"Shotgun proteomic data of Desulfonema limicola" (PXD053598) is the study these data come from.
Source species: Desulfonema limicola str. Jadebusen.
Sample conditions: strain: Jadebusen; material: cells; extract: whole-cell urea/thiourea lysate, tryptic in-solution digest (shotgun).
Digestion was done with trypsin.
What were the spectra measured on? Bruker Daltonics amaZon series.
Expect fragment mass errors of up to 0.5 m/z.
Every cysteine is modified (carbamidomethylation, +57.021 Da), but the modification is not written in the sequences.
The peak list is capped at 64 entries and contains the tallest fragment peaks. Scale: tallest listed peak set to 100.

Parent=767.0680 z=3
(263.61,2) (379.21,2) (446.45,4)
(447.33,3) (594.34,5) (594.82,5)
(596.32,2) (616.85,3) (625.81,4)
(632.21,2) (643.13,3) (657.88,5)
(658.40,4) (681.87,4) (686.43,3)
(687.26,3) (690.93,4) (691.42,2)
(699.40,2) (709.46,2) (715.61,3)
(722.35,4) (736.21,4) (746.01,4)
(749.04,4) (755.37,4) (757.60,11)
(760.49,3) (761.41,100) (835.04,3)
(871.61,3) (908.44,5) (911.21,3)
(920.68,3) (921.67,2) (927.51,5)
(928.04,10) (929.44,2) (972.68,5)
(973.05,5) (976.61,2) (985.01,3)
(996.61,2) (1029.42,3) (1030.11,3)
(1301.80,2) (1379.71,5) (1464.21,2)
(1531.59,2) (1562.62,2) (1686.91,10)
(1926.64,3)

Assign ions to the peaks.
446.45: y(3)
757.60: y(6)
920.68: y(7)
657.88: y(10)^2
722.35: y(11)^2
972.68: y(15)^2
1029.42: y(16)^2
625.81: b(10)^2
1379.71: b(11)
927.51: b(15)^2
709.46: b(6)-H2O
761.41: prec-H2O^3
921.67: y(7)+i

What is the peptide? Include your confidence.
1. ELIEELEEKHEYPVDIWK (prob. 99%)

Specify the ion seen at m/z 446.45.
Identity of m/z 446.45: y(3) - the last 3 residues (IWK), charge 1+.

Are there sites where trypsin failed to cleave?
n = 1; after K9.

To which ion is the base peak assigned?
The signal at m/z 761.41 corresponds to prec-H2O^3, namely the whole peptide after loss of water.